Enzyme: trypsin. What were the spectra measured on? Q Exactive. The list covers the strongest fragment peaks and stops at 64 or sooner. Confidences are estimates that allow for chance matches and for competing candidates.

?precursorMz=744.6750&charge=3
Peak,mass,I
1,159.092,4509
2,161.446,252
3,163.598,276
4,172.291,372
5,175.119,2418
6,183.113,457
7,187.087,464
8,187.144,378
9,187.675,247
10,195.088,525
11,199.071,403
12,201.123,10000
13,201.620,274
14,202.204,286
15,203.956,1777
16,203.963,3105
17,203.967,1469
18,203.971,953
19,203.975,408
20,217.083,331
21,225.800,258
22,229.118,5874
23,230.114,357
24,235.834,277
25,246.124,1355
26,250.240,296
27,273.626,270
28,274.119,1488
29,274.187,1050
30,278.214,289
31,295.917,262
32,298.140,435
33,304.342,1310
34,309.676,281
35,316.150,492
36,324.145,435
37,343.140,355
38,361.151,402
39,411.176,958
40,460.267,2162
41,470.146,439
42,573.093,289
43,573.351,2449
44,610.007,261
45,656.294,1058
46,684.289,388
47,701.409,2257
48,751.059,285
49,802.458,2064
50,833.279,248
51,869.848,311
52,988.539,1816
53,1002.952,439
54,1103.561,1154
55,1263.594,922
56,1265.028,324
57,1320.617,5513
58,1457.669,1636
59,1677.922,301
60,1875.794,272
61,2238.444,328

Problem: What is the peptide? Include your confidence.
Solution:
#1 VESWSWHGC[Carbamidomethyl]DWTQLWVR - near certain, 99%

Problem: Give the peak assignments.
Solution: 175.119 is y1, 274.187 is y2, 460.267 is y3, 573.351 is y4, 701.409 is y5, 802.458 is y6, 988.539 is y7, 1103.561 is y8, 1263.594 is y9, 1320.617 is y10, 1457.669 is y11, 229.118 is b2, 316.150 is b3, 298.140 is b3-H2O, 201.123 is a2, 195.088 is int HG, 199.071 is int ES-H2O, 217.083 is int ES, 230.114 is int TQ, 246.124 is int SW-CO, 274.119 is int SW, 324.145 is int WH, 343.140 is int SWS-H2O, 361.151 is int SWS, 411.176 is int SWH, 470.146 is int HGC[Carbamidomethyl]D, 159.092 is Imm-W